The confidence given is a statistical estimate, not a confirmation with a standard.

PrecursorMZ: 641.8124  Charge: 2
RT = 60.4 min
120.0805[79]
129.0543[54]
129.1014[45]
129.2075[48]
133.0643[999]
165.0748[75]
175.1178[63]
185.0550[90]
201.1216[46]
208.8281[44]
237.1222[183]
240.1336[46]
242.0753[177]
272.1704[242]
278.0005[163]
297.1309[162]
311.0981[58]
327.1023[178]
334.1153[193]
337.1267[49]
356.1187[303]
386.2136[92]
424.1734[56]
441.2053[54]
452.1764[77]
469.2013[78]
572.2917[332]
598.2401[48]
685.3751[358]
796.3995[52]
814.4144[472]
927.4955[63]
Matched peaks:
m/z 175.1178: y(1) +R
m/z 272.1704: y(2) +P
m/z 386.2136: y(3) +N
m/z 572.2917: y(4) +W
m/z 685.3751: y(5) +I
m/z 814.4144: y(6) +E
m/z 927.4955: y(7) +I
m/z 185.0550: b(2) +SN[-17.0265]
m/z 242.0753: b(3) +G
m/z 356.1187: b(4) +N
m/z 469.2013: b(5) +I
m/z 598.2401: b(6) +E
m/z 796.3995: y(6)-H2O
m/z 452.1764: b(5)-NH3
m/z 441.2053: a(5)
Likeliest peptide: SN[-17.0265]GNIEIWNPR - more likely than not
Precursor neutral mass: 1281.610 Da

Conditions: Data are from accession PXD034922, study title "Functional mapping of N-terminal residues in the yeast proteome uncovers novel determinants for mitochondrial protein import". The sample under study is from Saccharomyces cerevisiae. Protease used: trypsin. Acquired on Q Exactive with HCD.